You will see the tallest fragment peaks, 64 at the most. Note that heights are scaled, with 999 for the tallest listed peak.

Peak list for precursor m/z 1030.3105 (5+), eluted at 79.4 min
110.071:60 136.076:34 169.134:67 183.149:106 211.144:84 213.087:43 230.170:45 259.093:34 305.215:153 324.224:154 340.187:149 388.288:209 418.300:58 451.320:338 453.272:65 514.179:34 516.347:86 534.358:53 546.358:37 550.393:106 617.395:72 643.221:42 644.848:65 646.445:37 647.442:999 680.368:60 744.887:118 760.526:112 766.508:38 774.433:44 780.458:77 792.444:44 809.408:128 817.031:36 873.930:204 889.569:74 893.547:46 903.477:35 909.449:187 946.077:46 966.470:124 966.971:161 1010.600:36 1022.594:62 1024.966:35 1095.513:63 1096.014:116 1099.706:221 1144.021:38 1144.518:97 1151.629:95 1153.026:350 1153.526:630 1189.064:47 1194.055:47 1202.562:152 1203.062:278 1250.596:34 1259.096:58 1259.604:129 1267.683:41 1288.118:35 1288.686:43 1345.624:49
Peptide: [TMTpro]-LQAYLEEHAEEEANEEDVLGDET[Phospho]EEEETK[TMTpro]PIELPVK[TMTpro] (confidence 0.95)
Calculated monoisotopic mass: 5146.5104 Da
Mass error: +1.1 ppm
Explained intensity: 90%
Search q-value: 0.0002
Source protein: SAP domain-containing ribonucleoprotein (SARNP, P82979)
Protein positions: 38-73
Species: Homo sapiens
Measured neutral mass: 5146.516 Da
Residues the ladder does not order: G20-E24, P30-I31
Peak identities: immonium H at 110.071 | immonium Y at 136.076 | int. PI-CO at 183.149 | int. PI at 211.144 | int. EE at 259.093 | tag ion at 305.215 | y(3)++ at 324.224 | int. PIE at 340.187 | b(1)+ at 418.300 | y(1)+ at 451.320 | int. PIEL at 453.272 | int. TK[TMTpro]-H2O at 516.347 | int. TK[TMTpro] at 534.358 | b(2)+ at 546.358 | y(2)+ at 550.393 | b(3)+ at 617.395 | b(8)++ at 644.848 | y(3)+ at 647.442 | b(9)++ at 680.368 | b(10)++ at 744.887 | y(4)+ at 760.526 | y(8)++ at 766.508 | b(4)+ at 780.458 | int. EETK[TMTpro] at 792.444 | b(11)++ at 809.408 | y(9)++ at 817.031 | b(12)++ at 873.930 | y(5)+ at 889.569 | b(5)+ at 893.547 | b(13)++ at 909.449 | y(11)++ at 946.077 | b(14)++ at 966.470 | b(14)++ isotope at 966.971 | y(12)++ at 1010.600 | b(6)+ at 1022.594 | b(16)++ at 1095.513 | b(16)++ isotope at 1096.014 | y(7)+ at 1099.706 | b(17)-H2O++ at 1144.021 | b(17)-NH3++ at 1144.518 | b(7)+ at 1151.629 | b(17)++ at 1153.026 | b(17)++ isotope at 1153.526 | b(18)-NH3++ at 1194.055 | b(18)++ at 1202.562 | b(18)++ isotope at 1203.062 | b(19)-NH3++ at 1250.596 | b(19)++ at 1259.096 | b(19)++ isotope at 1259.604 | b(8)+ at 1288.686

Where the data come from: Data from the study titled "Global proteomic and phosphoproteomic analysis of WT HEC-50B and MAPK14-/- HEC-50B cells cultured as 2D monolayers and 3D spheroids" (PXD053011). Organism: Homo sapiens. The sample: strain: HEC-50B; material: cells; time: 12 days culture; extract: phosphopeptides (Fe-NTA enrichment); mixed conditions: wild type and MAPK14 knockout, 2D monolayer and 3D spheroid; fraction: 3. Proteins were digested with trypsin. For these measurements the instrument was Orbitrap Exploris 480 and fragmentation was done by HCD.